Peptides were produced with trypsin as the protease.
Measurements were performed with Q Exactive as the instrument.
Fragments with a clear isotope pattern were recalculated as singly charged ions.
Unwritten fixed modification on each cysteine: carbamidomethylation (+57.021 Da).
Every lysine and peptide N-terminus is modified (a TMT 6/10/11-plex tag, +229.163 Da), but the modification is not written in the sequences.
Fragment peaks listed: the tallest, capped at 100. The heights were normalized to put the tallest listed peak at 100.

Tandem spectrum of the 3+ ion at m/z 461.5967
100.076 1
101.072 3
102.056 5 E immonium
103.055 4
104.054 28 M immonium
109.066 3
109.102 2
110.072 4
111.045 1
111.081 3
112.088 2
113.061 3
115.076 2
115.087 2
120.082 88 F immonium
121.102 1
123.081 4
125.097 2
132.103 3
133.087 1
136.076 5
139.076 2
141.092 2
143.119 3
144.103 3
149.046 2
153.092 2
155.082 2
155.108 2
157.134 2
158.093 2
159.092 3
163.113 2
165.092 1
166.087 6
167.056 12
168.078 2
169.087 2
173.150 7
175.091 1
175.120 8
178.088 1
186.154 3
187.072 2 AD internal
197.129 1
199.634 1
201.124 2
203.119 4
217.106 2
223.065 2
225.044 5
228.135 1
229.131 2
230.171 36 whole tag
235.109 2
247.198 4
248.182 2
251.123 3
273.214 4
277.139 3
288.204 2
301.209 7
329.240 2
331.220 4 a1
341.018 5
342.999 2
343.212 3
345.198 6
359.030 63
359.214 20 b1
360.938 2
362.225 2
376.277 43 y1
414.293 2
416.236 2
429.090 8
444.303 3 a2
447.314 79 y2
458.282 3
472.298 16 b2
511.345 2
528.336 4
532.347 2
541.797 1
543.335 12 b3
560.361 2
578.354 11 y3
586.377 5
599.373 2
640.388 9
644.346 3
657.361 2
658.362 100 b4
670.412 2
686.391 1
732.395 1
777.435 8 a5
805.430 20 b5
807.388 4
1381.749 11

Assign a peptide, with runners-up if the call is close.
#1 EIADFMAK: 0.99

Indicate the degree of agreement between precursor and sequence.
The deviation from the calculated m/z of 461.5966 is +0.1 ppm.

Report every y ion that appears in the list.
y1, y2 and y3.